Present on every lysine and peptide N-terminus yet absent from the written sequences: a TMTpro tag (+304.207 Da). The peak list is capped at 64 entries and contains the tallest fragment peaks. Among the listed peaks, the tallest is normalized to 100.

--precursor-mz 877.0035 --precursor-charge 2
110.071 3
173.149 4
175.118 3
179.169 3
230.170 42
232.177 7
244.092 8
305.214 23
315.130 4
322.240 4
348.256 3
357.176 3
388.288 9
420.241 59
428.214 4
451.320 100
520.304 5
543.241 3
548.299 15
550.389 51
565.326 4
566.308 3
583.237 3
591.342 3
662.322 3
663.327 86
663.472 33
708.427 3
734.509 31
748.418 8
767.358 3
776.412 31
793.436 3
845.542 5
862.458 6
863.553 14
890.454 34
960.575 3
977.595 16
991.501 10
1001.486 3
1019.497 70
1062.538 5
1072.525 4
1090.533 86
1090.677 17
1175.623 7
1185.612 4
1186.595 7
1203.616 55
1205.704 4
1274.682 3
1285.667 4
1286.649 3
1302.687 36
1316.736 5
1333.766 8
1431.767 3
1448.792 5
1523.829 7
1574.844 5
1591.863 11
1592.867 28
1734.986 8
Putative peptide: DQDLNEALVK
ID confidence: near certain, 99%
Modified residues: only the fixed ones; Calculated monoisotopic mass: 1751.9915 Da; Mass error: +0.6 ppm; Intensity explained: 83%; Bonds covered: 9 of 9; Species: Mus musculus; Residues the ladder does not order: none
Fragment annotation: 244.09 is internal-QD; 305.21 is cleaved tag; 315.13 is internal-NEA; 357.18 is internal-QDL; 420.24 is b1; 428.21 is internal-LNEA; 451.32 is y1; 520.30 is a2; 548.30 is b2; 550.39 is y2; 663.33 is b3; 663.47 is y3; 734.51 is y4; 748.42 is a4; 776.41 is b4; 845.54 is y5-H2O; 862.46 is a5; 863.55 is y5; 890.45 is b5; 960.58 is y6-NH3; 977.60 is y6; 991.50 is a6; 1001.49 is b6-H2O; 1019.50 is b6; 1062.54 is a7; 1072.53 is b7-H2O; 1090.53 is b7; 1090.68 is y7; 1175.62 is a8; 1185.61 is b8-H2O; 1186.60 is b8-NH3; 1203.62 is b8; 1205.70 is y8; 1285.67 is b9-NH3; 1302.69 is b9; 1316.74 is y9-NH3; 1333.77 is y9

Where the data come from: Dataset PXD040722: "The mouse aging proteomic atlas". Organism: Mus musculus. The sample: strain: C57BL/6J; genotype: wild type; mixed in run: ages 6, 15, 24 and 30 months. The digesting enzyme was trypsin. Instrument of acquisition: Orbitrap Fusion Lumos.